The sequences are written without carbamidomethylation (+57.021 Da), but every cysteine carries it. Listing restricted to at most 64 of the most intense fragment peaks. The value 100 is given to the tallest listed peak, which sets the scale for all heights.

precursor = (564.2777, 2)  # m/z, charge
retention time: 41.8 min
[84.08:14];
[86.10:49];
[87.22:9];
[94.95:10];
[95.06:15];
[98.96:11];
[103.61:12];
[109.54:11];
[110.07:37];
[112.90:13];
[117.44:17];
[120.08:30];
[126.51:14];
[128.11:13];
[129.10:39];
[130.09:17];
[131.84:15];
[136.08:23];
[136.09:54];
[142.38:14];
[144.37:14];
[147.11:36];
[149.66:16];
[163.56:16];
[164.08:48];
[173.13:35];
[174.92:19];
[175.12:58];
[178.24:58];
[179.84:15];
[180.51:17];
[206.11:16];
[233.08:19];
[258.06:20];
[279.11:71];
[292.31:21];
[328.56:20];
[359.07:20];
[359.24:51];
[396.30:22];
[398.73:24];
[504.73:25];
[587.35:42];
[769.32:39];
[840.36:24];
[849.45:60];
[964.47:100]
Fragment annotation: y1 (175.12), y3 (359.24), y5 (587.35), y7 (849.45), y8 (964.47), b1 (164.08), b2 (279.11), b6 (769.32), b7 (840.36), a1 (136.09), imm(L/I) (86.10), imm(H) (110.07), imm(F) (120.08)
Rank 1: [+26.0157]-HDFDIDALR
Assignment confidence: likely, 80%
Measured neutral mass: 1126.541 Da

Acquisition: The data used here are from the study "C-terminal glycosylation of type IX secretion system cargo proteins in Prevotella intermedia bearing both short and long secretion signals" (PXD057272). In terms of species, the sample is from Prevotella intermedia ATCC 25611 = DSM 20706. Experimental condition: strain: ATCC 25611; medium: brain-heart infusion and tryptic soy broth with hemin, vitamin K and cysteine; time: 24 h growth. The digesting enzyme was trypsin. What were the spectra measured on? Orbitrap Fusion Lumos.